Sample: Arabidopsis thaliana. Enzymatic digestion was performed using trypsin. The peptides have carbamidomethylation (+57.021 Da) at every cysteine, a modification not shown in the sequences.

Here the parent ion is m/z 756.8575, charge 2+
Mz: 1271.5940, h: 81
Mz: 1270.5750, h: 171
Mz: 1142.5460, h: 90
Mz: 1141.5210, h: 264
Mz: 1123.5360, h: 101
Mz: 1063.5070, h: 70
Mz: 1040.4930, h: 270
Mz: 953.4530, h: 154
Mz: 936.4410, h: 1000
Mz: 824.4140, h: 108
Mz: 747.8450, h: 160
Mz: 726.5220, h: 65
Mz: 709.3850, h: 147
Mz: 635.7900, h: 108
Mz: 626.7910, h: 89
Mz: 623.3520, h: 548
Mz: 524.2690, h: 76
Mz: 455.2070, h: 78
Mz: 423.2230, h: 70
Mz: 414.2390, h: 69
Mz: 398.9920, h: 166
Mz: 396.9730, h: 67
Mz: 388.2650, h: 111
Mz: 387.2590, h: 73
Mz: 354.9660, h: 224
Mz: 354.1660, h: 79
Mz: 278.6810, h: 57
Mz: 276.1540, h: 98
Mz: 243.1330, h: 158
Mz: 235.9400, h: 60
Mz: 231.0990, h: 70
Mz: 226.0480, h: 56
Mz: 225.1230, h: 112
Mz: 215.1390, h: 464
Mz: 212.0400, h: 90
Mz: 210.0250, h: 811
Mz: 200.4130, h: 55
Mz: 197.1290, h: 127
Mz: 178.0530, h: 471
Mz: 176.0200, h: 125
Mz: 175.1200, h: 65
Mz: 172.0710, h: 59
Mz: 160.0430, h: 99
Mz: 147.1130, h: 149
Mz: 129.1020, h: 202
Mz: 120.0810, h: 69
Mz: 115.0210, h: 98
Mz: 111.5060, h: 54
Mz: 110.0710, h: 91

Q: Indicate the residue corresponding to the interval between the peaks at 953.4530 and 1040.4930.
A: The gap equals 87.0400 and corresponds to serine (S), which has a residue mass of 87.0320.

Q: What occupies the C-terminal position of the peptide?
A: K, that is, lysine.

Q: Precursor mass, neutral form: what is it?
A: Neutral mass: 1511.700 Da; formula: (m/z − 1.00728) × 2.

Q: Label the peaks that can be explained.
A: 147.1130 y1+ +K, 276.1540 y2+ +E, 423.2230 y3+ +F, 524.2690 y4+ +T, 709.3850 y6+ +GK, 824.4140 y7+ +D, 953.4530 y8+ +E, 1040.4930 y9+ +S, 1270.5750 y11+ +ET, 635.7900 y11++, 243.1330 b2+ +EI, 129.1020 y1-H2O+, 626.7910 y11-H2O++, 225.1230 b2-H2O+, 354.1660 b3-H2O+, 455.2070 b4-H2O+, 215.1390 a2+, 747.8450 precursor-H2O++, 231.0990 internal ET, 120.0810 immonium F

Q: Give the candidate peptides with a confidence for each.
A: EIETSEDGKTFEK (confidence 99%)

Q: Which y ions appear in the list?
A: y1, y2, y3, y4, y6, y7, y8, y9 and y11.